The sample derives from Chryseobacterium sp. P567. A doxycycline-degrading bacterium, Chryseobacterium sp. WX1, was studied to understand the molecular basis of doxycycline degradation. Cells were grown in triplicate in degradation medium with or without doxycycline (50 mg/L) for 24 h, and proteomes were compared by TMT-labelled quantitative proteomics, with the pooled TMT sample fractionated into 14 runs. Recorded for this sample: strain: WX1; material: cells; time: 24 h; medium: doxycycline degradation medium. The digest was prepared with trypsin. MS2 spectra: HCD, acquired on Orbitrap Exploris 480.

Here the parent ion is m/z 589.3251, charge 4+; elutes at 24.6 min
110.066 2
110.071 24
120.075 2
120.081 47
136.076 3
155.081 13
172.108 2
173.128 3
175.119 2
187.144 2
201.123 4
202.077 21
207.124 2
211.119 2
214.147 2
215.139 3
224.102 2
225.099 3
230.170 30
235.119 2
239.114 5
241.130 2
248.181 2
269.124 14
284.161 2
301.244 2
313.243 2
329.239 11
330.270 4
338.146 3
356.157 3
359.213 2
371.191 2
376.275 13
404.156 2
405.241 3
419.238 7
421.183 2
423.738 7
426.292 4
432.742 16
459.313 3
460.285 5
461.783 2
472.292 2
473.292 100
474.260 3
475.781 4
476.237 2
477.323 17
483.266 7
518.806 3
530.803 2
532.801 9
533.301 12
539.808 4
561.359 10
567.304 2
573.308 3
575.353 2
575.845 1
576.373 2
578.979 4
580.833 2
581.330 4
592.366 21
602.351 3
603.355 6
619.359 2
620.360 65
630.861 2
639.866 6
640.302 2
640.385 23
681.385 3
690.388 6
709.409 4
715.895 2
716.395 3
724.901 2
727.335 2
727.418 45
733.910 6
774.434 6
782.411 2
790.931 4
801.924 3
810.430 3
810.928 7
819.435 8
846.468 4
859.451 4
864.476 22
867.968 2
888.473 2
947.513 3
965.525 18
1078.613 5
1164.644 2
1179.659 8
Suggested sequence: K[+229.1629]DFPGNSTVTLTHSYTK[+229.1629]
Chance of being right: 0.99
Alternative assignments: none
Mods: a TMT 6/10/11-plex tag on K1 and a TMT 6/10/11-plex tag on K17
Chemical formula: C100[13C]8H170N24[15N]2O32
Precursor mass error: +1.2 ppm
Explained intensity: 79%
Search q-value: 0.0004
Neutral mass: 2353.271 Da
Fragment annotation: imm(H) at 110.071, imm(F) at 120.081, imm(Y) at 136.076, int(PG) at 155.081, int(TV-CO) at 173.128, int(TL-CO) at 187.144, int(TV) at 201.123, int(TH-CO) at 211.119, int(TL) at 215.139, int(HS) at 225.099, whole tag at 230.170, int(TH) at 239.114, int(PGN) at 269.124, a1 at 330.270, int(PGNS) at 356.157, b4++ at 359.213, y1 at 376.275, y5-H2O++ at 423.738, y5++ at 432.742, y2-H2O at 459.313, b2 at 473.292, y6-H2O++ at 474.260, y2 at 477.323, y6++ at 483.266, y7-H2O++ at 530.803, y7++ at 539.808, y14+++ at 578.979, y8-H2O++ at 581.330, a3 at 592.366, b3-H2O at 602.351, b3 at 620.360, y9-H2O++ at 630.861, y9++ at 639.866, y3 at 640.385, y10-H2O++ at 681.385, y10++ at 690.388, y4-H2O at 709.409, y11-H2O++ at 724.901, y4 at 727.418, y11++ at 733.910, b5 at 774.434, y12-NH3++ at 782.411, y12++ at 790.931, y13-H2O++ at 810.430, y13-NH3++ at 810.928, y13++ at 819.435, y5-H2O at 846.468, y14-NH3++ at 859.451, y5 at 864.476, y14++ at 867.968, b6 at 888.473, y6-H2O at 947.513, y6 at 965.525, y7 at 1078.613, y8 at 1179.659